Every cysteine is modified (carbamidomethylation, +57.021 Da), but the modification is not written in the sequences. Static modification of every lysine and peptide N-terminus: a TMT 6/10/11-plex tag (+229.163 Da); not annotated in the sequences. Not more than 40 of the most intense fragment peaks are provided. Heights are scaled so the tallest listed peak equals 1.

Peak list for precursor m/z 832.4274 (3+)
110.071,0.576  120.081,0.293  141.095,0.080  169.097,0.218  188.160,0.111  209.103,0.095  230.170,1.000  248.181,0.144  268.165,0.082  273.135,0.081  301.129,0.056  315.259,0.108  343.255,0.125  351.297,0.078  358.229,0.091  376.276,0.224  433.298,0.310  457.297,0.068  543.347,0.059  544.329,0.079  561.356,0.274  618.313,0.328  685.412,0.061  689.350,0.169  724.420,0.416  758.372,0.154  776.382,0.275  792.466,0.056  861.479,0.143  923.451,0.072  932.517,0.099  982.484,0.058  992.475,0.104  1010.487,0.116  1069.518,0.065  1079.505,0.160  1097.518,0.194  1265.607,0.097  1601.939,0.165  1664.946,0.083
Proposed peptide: LCDASFSSPAVAQAHYQGK
Assignment confidence: confident
Modified residues: only the fixed ones
Chemical formula: C104[13C]8H173N27[15N]2O33S
Calculated monoisotopic mass: 2494.2680 Da
Intensity explained: 87%
Backbone bonds with an ion: 14 of 18
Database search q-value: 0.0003
Protein: Zinc finger matrin-type protein 3 (ZMAT3, Q9HA38)
Protein positions: 151-169
Organism: Homo sapiens
Observed mass: 2494.260 Da
Ions assigned: 376.276 y(1), 433.298 y(2), 561.356 y(3), 724.420 y(4), 861.479 y(5), 932.517 y(6), 343.255 b(1), 618.313 b(3), 689.350 b(4), 776.382 b(5), 923.451 b(6), 1010.487 b(7), 1097.518 b(8), 1265.607 b(10), 543.347 y(3)-H2O, 544.329 y(3)-NH3, 758.372 b(5)-H2O, 992.475 b(7)-H2O, 1079.505 b(8)-H2O, 315.259 a(1), 982.484 a(7), 1069.518 a(8), 169.097 PA internal, 209.103 AH internal, 268.165 PAV internal, 273.135 HY-CO internal, 301.129 HY internal, 110.071 immonium H, 120.081 immonium F, 230.170 intact tag

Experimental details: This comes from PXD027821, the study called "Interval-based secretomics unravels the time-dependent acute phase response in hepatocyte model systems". Material from Homo sapiens was analysed. Recorded for this sample: material: secretome (cell culture supernatant). Protease: trypsin. The mass spectrometer used for acquisition was Q Exactive.